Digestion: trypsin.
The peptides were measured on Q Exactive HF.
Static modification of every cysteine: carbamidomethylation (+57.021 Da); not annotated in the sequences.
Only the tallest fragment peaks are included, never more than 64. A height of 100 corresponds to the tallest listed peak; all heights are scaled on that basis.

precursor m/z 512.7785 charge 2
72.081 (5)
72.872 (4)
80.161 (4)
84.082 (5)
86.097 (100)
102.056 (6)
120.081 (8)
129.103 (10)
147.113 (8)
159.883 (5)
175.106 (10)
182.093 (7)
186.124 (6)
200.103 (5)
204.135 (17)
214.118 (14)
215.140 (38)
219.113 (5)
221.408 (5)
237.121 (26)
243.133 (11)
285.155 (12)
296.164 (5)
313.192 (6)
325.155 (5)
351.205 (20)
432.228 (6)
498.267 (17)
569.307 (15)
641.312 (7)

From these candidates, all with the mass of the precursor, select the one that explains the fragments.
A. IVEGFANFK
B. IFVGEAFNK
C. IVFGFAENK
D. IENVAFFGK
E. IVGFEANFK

Option D, IENVAFFGK. How many b and y ions does each candidate match? 1 for A, 1 for B, 1 for C, 7 for D and 1 for E.

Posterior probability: 99%
Fragment ions: 72.081: immonium V; 84.082: immonium K-17; 86.097: immonium L/I; 102.056: immonium E; 120.081: immonium F; 129.103: y1-18; 147.113: y1; 186.124: y2-18; 204.135: y2; 214.118: NV internal; 215.140: a2; 219.113: AF internal; 243.133: b2; 285.155: y5(2+); 351.205: y3; 498.267: y4; 569.307: y5